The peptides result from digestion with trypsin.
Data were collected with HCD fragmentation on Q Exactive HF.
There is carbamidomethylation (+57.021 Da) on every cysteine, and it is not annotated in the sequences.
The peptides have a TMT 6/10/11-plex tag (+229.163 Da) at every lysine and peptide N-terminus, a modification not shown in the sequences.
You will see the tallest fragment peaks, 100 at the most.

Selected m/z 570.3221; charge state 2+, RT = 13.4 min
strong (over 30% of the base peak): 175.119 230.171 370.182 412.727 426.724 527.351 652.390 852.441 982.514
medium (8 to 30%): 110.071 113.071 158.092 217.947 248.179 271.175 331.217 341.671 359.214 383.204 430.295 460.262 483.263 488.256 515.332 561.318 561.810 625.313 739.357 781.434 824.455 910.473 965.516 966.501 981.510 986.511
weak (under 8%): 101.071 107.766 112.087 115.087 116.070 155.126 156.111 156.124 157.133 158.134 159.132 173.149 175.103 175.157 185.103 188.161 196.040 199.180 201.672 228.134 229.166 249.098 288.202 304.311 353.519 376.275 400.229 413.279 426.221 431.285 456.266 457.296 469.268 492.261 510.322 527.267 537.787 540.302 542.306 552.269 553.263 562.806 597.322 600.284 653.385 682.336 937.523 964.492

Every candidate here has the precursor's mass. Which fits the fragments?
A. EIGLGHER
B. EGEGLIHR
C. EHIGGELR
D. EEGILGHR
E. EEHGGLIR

Candidate E, EEHGGLIR. Per candidate, the matched b and y ions number 5 for A, 5 for B, 8 for C, 7 for D and 16 for E.

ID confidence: 99%
Fragment annotation: 110.071 (imm H), 112.087 (imm R-NH3), 158.092 (y1-NH3), 175.119 (y1), 228.134 (internal-GGL), 230.171 (tag ion), 271.175 (y2-NH3), 288.202 (y2), 331.217 (a1), 341.671 (b4++), 359.214 (b1), 370.182 (b5++), 426.724 (b6++), 460.262 (a2), 483.263 (b7++), 488.256 (b2), 515.332 (y5), 561.318 (precursor-H2O++), 561.810 (precursor-NH3++), 597.322 (a3), 625.313 (b3), 652.390 (y6), 682.336 (b4), 739.357 (b5), 781.434 (y7), 852.441 (b6), 965.516 (b7)